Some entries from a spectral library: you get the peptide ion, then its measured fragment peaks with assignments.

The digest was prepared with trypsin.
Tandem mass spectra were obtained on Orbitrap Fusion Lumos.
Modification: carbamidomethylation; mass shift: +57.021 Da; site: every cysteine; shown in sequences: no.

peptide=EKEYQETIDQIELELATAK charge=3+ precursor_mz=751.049
m/z 101.071 I 0.10 imm. Q
m/z 102.054 I 0.10 a1
m/z 129.102 I 0.15 y1-H2O
m/z 133.060 I 0.09
m/z 136.076 I 0.13 imm. Y
m/z 147.112 I 0.13 y1
m/z 159.091 I 0.46
m/z 187.143 I 0.09 internal-TI-CO
m/z 197.128 I 0.13 internal-TI-H2O
m/z 215.139 I 0.15 internal-TI
m/z 218.148 I 0.11 y2
m/z 229.118 I 0.07 internal-ID
m/z 240.134 I 0.12 b2-H2O
m/z 242.149 I 0.18 internal-QI
m/z 243.131 I 0.17
m/z 244.093 I 0.20 internal-DQ
m/z 272.175 I 0.23
m/z 300.171 I 0.19
m/z 312.155 I 0.07
m/z 319.197 I 0.28 y3
m/z 354.164 I 0.07
m/z 356.223 I 0.08
m/z 357.178 I 0.08 internal-IDQ
m/z 369.177 I 0.08 b3-H2O
m/z 387.186 I 0.07 b3
m/z 390.235 I 0.28 y4
m/z 397.208 I 0.06
m/z 400.234 I 0.13
m/z 421.172 I 0.08 internal-EYQ
m/z 428.229 I 0.15
m/z 429.231 I 0.21 y8-NH3++
m/z 467.247 I 0.10
m/z 480.207 I 0.07
m/z 495.222 I 0.10
m/z 503.318 I 0.31 y5
m/z 513.325 I 0.07
m/z 542.315 I 0.12
m/z 632.363 I 0.32 y6
m/z 660.290 I 0.10 b5-H2O
m/z 661.287 I 0.10 b5-NH3
m/z 678.309 I 0.06 b5
m/z 745.447 I 0.49 y7
m/z 789.336 I 0.17 b6-H2O
m/z 807.350 I 0.12 b6
m/z 844.349 I 0.07
m/z 845.351 I 0.20
m/z 846.348 I 0.75
m/z 856.476 I 0.19 y8-H2O
m/z 872.372 I 0.08
m/z 874.488 I 1.00 y8
m/z 890.379 I 0.28 b7-H2O
m/z 908.400 I 0.15 b7
m/z 914.543 I 0.06
m/z 958.439 I 0.20
m/z 959.432 I 0.86
m/z 987.576 I 0.31 y9
m/z 1003.471 I 0.08 b8-H2O
m/z 1021.479 I 0.14 b8
m/z 1072.521 I 0.63
m/z 1136.515 I 0.20 b9
m/z 1230.647 I 0.15 y11
m/z 1247.563 I 0.06
m/z 1259.602 I 0.13
m/z 1264.571 I 0.19 b10
Conf.: 0.99

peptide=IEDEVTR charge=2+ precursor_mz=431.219
m/z 101.071 I 0.01
m/z 102.055 I 0.07 imm. E
m/z 112.087 I 0.01 imm. R-NH3
m/z 129.102 I 0.08
m/z 130.086 I 0.04
m/z 144.077 I 0.02
m/z 147.113 I 0.06
m/z 155.081 I 0.02
m/z 157.097 I 0.02
m/z 158.091 I 0.04 y1-NH3
m/z 170.117 I 0.01
m/z 175.119 I 0.23 y1
m/z 181.060 I 0.02
m/z 183.112 I 0.01 internal-VT-H2O
m/z 185.092 I 0.02
m/z 187.144 I 0.09
m/z 197.128 I 0.03
m/z 199.072 I 0.02
m/z 201.123 I 0.03 internal-VT
m/z 215.138 I 0.41 a2
m/z 217.081 I 0.03 internal-ED-CO
m/z 227.065 I 0.03 internal-ED-H2O
m/z 227.102 I 0.01
m/z 243.133 I 0.11 b2
m/z 245.076 I 0.10 internal-ED
m/z 258.145 I 0.02
m/z 259.139 I 0.15 y2-NH3
m/z 275.207 I 0.01
m/z 276.166 I 0.09 y2
m/z 288.202 I 0.02
m/z 304.162 I 0.04
m/z 312.156 I 0.02
m/z 331.206 I 0.04
m/z 344.139 I 0.04
m/z 356.107 I 0.03 internal-EDE-H2O
m/z 358.160 I 0.02 b3
m/z 358.207 I 0.04 y3-NH3
m/z 362.110 I 0.03
m/z 374.120 I 0.06 internal-EDE
m/z 375.234 I 0.18 y3
m/z 382.716 I 0.02
m/z 395.229 I 0.02
m/z 413.239 I 0.02
m/z 427.182 I 0.02
m/z 445.189 I 0.01 internal-DEVT
m/z 446.228 I 0.02
m/z 486.263 I 0.06 y4-H2O
m/z 501.305 I 0.01
m/z 504.276 I 0.39 y4
m/z 530.257 I 0.04
m/z 531.259 I 0.09
m/z 575.281 I 0.04
m/z 588.207 I 0.01
m/z 598.319 I 0.05
m/z 601.292 I 0.02 y5-H2O
m/z 602.279 I 0.04 y5-NH3
m/z 619.303 I 1.00 y5
m/z 636.334 I 0.01
m/z 646.286 I 0.02
m/z 667.371 I 0.03
m/z 690.305 I 0.02
m/z 730.333 I 0.20 y6-H2O
m/z 747.326 I 0.07
m/z 748.345 I 0.96 y6
Conf.: 0.95
Not ruled out: LEDEVTR - 0.05

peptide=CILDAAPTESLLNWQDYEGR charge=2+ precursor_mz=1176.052
m/z 115.317 I 0.05
m/z 133.043 I 0.14 a1
m/z 154.670 I 0.06
m/z 163.008 I 0.06
m/z 178.217 I 0.08
m/z 195.211 I 0.06
m/z 232.140 I 0.17 y2
m/z 246.127 I 1.00 a2
m/z 272.142 I 0.08
m/z 274.121 I 0.65 b2
m/z 300.152 I 0.07
m/z 310.140 I 0.08
m/z 342.197 I 0.06
m/z 440.210 I 0.11
m/z 502.233 I 0.21 b4
m/z 524.246 I 0.47 y4
m/z 639.277 I 0.11 y5
m/z 953.415 I 0.11 y7
m/z 1067.450 I 0.30 y8
m/z 1181.556 I 0.09
m/z 1293.647 I 0.08 y10
m/z 1380.665 I 0.10 y11
m/z 1381.656 I 0.11 b13-NH3
m/z 1707.775 I 0.89 y14
m/z 1827.218 I 0.09
Conf.: 0.99

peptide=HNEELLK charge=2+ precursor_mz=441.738
m/z 110.071 I 0.45 imm. H
m/z 129.102 I 0.32 y1-H2O
m/z 130.086 I 0.26 y1-NH3
m/z 133.043 I 0.03
m/z 136.076 I 0.12
m/z 143.117 I 0.03
m/z 147.113 I 0.32 y1
m/z 157.097 I 0.06
m/z 158.056 I 0.03
m/z 158.092 I 0.07
m/z 168.065 I 0.05
m/z 171.149 I 0.08
m/z 175.119 I 0.15
m/z 178.086 I 0.07
m/z 185.092 I 0.15
m/z 186.087 I 0.03
m/z 196.059 I 0.09
m/z 199.144 I 0.04
m/z 213.086 I 0.18
m/z 218.150 I 0.03
m/z 223.107 I 0.58
m/z 226.082 I 0.03
m/z 226.154 I 0.10
m/z 229.129 I 0.03
m/z 244.093 I 0.08
m/z 244.165 I 1.00
m/z 249.087 I 0.05
m/z 251.102 I 0.05
m/z 252.109 I 0.16 b2
m/z 260.197 I 0.09 y2
m/z 273.119 I 0.16
m/z 284.125 I 0.10
m/z 326.180 I 0.04
m/z 328.112 I 0.05
m/z 328.150 I 0.07
m/z 332.193 I 0.04
m/z 343.203 I 0.11
m/z 344.157 I 0.12
m/z 345.139 I 0.21
m/z 359.240 I 0.03
m/z 373.134 I 0.12 internal-NEE
m/z 373.282 I 0.03 y3
m/z 378.176 I 0.03
m/z 381.149 I 0.07 b3
m/z 424.187 I 0.06
m/z 425.165 I 0.24
m/z 461.236 I 0.06
m/z 482.196 I 0.04 a4
m/z 485.227 I 0.03
m/z 486.219 I 0.08 internal-NEEL
m/z 510.192 I 0.35 b4
m/z 560.304 I 0.07
m/z 585.335 I 0.15
m/z 595.282 I 0.11 a5
m/z 606.247 I 0.04 b5-NH3
m/z 623.277 I 0.33 b5
m/z 631.341 I 0.29
m/z 665.343 I 0.03
m/z 696.357 I 0.03
m/z 698.277 I 0.06
m/z 708.367 I 0.03 a6
m/z 736.355 I 0.03 b6
m/z 745.410 I 0.11 y6
m/z 795.331 I 0.15
Conf.: 0.99

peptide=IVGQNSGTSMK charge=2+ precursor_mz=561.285
m/z 129.102 I 0.02 y1-H2O
m/z 130.086 I 0.01 y1-NH3
m/z 147.113 I 0.03 y1
m/z 169.060 I 0.02
m/z 185.165 I 0.57 a2
m/z 186.087 I 0.03 internal-GQ
m/z 213.159 I 0.15 b2
m/z 270.182 I 0.02 b3
m/z 278.153 I 0.02 y2
m/z 285.155 I 0.01 internal-VGQ
m/z 287.207 I 0.01
m/z 365.184 I 0.06 y3
m/z 446.695 I 0.01 y9-NH3++
m/z 466.232 I 0.03 y4
m/z 509.731 I 0.01
m/z 523.252 I 0.06 y5
m/z 597.231 I 0.01
m/z 610.285 I 0.12 y6
m/z 706.318 I 0.01 y7-H2O
m/z 707.299 I 0.02 y7-NH3
m/z 724.328 I 0.20 y7
m/z 728.264 I 0.01
m/z 746.280 I 0.01
m/z 834.374 I 0.03 y8-H2O
m/z 835.362 I 0.03 y8-NH3
m/z 852.387 I 0.04 y8
m/z 874.369 I 0.04
m/z 891.400 I 0.03 y9-H2O
m/z 892.382 I 0.10 y9-NH3
m/z 909.407 I 1.00 y9
m/z 990.468 I 0.01 y10-H2O
m/z 991.451 I 0.03 y10-NH3
m/z 1008.477 I 0.22 y10
Conf.: 0.99